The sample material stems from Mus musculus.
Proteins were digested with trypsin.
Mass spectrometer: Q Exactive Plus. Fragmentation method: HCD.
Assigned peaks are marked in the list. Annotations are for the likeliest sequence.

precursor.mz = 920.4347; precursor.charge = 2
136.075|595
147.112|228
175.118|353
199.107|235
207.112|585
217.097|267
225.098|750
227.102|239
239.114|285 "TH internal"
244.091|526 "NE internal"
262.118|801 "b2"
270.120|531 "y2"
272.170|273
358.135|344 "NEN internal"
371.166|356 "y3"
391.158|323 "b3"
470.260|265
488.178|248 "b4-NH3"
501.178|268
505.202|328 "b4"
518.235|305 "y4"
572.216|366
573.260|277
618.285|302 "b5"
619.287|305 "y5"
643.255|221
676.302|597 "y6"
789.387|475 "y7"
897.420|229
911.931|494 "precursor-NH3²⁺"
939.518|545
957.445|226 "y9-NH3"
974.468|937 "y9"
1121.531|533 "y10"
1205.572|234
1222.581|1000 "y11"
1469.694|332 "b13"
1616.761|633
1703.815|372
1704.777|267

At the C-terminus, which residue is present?
N (asparagine).

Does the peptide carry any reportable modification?
Negative.

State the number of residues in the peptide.
Residue count: 16.

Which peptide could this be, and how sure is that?
FNENITFGQLGTFTHN - firm, 99%